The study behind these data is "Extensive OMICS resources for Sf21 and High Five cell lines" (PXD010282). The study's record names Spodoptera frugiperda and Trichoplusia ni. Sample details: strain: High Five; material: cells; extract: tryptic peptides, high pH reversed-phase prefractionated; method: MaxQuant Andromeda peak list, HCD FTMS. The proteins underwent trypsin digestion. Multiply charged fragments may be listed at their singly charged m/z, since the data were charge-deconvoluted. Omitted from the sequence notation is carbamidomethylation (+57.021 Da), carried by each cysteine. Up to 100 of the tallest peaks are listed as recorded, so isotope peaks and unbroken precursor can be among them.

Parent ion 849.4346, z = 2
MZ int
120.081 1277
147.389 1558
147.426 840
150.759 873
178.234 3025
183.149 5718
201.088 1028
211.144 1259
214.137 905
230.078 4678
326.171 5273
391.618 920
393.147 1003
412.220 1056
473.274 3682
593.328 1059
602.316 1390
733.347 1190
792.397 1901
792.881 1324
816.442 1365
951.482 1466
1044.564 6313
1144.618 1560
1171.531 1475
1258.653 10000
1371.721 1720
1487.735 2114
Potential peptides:
#1 DNPIDVDLTLEGPATK, probability 90%
Mods: none; Formula: C73H120N18O28; Calculated monoisotopic mass: 1696.8519 Da; Error: +1.6 ppm; Matched intensity: 63%; Cleavages seen: 7 of 15; Species: Trichoplusia ni; Precursor neutral mass: 1696.855 Da; Order not shown by the fragments: D1-N2, D5-V6, D7-L8, T9-L10, G12-K16
Labelled peaks:
473.274,y5
602.316,y6
816.442,y8
1044.564,y10
1258.653,y12
1371.721,y13
230.078,b2
183.149,int(PI-28)
211.144,int(PI)
326.171,int(PID)